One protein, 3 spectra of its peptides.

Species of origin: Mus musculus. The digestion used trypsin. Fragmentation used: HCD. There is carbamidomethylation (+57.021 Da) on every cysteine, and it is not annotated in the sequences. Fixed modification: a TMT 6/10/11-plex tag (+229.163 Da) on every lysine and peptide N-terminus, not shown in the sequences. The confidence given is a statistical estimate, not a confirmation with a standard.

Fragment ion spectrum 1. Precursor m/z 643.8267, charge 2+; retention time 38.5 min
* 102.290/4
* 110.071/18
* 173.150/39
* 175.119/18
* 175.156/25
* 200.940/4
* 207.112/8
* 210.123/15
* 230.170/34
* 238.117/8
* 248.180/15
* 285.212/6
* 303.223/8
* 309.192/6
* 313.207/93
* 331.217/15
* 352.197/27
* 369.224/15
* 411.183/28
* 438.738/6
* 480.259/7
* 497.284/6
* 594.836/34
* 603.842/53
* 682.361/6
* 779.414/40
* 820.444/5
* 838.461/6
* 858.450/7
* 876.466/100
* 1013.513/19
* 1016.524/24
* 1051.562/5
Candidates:
  T[Phospho]PPANGAPPR - high
Fragment assignments: y9 (876.466), y8 (779.414), parent-H3PO4++ (594.836), intact tag (230.170), b1 (411.183), y3-NH3 (352.197), y1 (175.119), y3 (369.224), y5-NH3 (480.259), y5 (497.284), y9++ (438.738), y7 (682.361), b7-H3PO4 (820.444)

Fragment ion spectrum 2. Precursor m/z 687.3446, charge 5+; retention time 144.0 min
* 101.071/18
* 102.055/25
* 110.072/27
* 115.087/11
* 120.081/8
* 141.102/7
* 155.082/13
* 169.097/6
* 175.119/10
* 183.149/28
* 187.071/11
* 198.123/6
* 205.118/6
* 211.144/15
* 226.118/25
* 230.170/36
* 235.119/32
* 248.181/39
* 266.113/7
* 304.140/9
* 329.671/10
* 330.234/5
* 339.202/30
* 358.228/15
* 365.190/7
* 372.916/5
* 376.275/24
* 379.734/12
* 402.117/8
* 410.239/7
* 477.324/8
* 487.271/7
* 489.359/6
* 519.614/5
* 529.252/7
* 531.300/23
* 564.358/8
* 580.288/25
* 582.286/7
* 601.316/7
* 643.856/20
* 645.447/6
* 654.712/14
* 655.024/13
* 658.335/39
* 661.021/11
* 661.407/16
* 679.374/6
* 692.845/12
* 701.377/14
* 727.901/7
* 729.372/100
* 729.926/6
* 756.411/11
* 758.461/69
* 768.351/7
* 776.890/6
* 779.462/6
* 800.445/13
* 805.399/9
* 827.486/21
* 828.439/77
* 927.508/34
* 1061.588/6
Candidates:
  QENGAVVPLQAGDGEEGPAPQPHS[Phospho]PPSTK - high
Fragment assignments: b5 (729.372), b6 (828.439), y5 (758.461), b4 (658.335), intact tag (230.170), b7 (927.508), internal PH (235.119), internal PLQ (339.202), internal PL-CO (183.149), imm. H (110.072), y8++ (580.288), internal PQ (226.118), imm. E (102.055), y1 (376.275), y8-H3PO4++ (531.300), y6-H3PO4 (827.486), y10-H3PO4++ (643.856), imm. Q (101.071), y4 (661.407), internal PL (211.144), b1 (358.228), a5 (701.377), internal GP (155.082), a6 (800.445), y10++ (692.845), y5++ (379.734), internal GE (187.071), y13-H3PO4++ (756.411), y13++ (805.399), internal PHS[Phospho] (402.117), y3 (564.358), y2 (477.324), y12-H3PO4++ (727.901), b2 (487.271), b3 (601.316), internal PA-CO (141.102), internal PLQA (410.239), internal PLQAGD (582.286), internal PA (169.097), y8-H3PO4 (1061.588), internal PQ-CO (198.123), y12++ (776.890), y11-H3PO4++ (679.374), a1 (330.234)

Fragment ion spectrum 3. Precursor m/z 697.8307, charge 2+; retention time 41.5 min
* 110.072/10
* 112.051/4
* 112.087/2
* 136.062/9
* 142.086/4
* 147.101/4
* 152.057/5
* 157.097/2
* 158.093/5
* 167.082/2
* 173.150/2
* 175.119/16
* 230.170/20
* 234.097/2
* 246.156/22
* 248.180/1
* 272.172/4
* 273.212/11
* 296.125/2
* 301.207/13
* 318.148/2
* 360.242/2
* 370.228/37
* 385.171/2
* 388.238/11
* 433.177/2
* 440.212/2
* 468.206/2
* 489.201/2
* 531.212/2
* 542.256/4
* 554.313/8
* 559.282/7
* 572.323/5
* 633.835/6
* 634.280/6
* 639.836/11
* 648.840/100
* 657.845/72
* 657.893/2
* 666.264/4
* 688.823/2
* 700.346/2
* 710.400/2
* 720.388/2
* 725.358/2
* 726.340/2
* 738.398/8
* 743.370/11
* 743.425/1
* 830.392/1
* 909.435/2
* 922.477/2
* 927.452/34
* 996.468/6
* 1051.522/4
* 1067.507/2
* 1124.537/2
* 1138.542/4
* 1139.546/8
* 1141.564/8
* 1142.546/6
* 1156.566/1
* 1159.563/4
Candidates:
  AS[Phospho]PSPSPSEAR - high
Fragment assignments: parent-H3PO4++ (648.840), b2-H3PO4 (370.228), y9 (927.452), y2 (246.156), intact tag (230.170), y1 (175.119), b1 (301.207), y7 (743.370), a1 (273.212), b6-H3PO4 (738.398), b4-H3PO4 (554.313), y5 (559.282), b4-H2O (634.280), y10-H3PO4 (996.468), y1-NH3 (158.093), b9-H3PO4 (1051.522), y5-NH3 (542.256), imm. R-NH3 (112.087), internal PSEA (385.171), b2 (468.206), y7-NH3 (726.340), y7-H2O (725.358), a2 (440.212), y9-H2O (909.435), parent-H2O++ (688.823), b8-H3PO4 (922.477), y8 (830.392)

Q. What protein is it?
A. Proline-rich transmembrane protein 2 (Prrt2, E9PUL5).

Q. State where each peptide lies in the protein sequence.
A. ASPSPSPSEAR (97-107), QENGAVVPLQAGDGEEGPAPQPHSPPSTK (185-213), TPPANGAPPR (214-223).

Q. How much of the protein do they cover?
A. Coverage by residue: 50 of 346 (14%).